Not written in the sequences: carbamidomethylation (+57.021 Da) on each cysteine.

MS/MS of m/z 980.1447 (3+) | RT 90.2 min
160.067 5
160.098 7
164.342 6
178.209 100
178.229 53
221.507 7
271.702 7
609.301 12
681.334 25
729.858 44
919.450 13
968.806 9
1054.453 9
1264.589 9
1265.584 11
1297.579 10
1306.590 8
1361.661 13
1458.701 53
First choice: AFTELFQVACAK(gg)PPPLGLCDYPSSR
Confidence: tentative
Fragment assignments:
- y_13, 1458.701
- y_13++, 729.858
- y_12++, 681.334
- b_8-NH3, 919.450
- y_12, 1361.661
- y_5, 609.301
- y_11 13C, 1265.584
- y_11, 1264.589
- y_9, 1054.453

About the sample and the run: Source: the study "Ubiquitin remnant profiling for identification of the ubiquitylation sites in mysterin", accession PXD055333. Sample from Homo sapiens. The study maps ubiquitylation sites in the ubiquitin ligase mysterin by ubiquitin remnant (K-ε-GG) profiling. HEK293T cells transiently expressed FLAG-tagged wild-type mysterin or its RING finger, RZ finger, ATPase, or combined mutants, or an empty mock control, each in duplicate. Recorded for this sample: strain: HEK293T; material: cells; genotype: mysterin wild type overexpression; extract: K-ε-GG ubiquitin remnant peptide enrichment. Digestion enzyme: trypsin. These are HCD spectra acquired on Orbitrap Fusion Lumos.